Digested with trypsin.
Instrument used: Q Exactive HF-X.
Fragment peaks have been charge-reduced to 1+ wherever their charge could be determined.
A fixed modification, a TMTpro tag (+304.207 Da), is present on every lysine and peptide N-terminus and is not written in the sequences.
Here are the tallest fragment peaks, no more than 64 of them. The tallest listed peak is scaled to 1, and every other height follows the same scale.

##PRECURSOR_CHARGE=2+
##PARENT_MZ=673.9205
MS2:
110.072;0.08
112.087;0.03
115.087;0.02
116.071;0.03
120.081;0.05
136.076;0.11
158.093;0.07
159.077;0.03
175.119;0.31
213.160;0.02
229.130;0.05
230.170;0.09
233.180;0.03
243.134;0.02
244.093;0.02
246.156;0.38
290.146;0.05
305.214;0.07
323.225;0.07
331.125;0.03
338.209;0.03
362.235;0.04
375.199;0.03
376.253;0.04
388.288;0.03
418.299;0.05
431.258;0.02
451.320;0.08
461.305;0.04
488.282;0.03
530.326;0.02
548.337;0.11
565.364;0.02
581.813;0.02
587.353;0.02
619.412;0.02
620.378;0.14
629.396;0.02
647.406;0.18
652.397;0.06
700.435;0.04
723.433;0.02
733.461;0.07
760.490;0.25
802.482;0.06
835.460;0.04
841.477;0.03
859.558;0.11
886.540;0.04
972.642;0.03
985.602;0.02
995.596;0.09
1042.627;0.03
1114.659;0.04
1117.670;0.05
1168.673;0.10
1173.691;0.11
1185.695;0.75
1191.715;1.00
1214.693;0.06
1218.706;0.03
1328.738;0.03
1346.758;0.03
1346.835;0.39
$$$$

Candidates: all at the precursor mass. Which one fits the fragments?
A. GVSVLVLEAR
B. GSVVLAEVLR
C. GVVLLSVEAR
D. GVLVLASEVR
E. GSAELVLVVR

Candidate A, GVSVLVLEAR. Ion matches (b and y): 15 for A, 8 for B, 8 for C, 5 for D and 3 for E.

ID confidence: 0.99
What each peak is: [(1346.835, "parent"), (246.156, "y_2"), (175.119, "y_1"), (760.490, "b_5"), (647.406, "b_4"), (548.337, "b_3"), (859.558, "b_6"), (305.214, "tag ion"), (158.093, "y_1-NH3"), (229.130, "y_2-NH3"), (886.540, "y_8"), (461.305, "b_2"), (700.435, "y_6"), (362.235, "b_1"), (112.087, "immonium R-NH3"), (972.642, "b_7"), (375.199, "y_3"), (488.282, "y_4"), (587.353, "y_5"), (629.396, "b_4-H2O"), (619.412, "a_4"), (530.326, "b_3-H2O"), (985.602, "y_9")]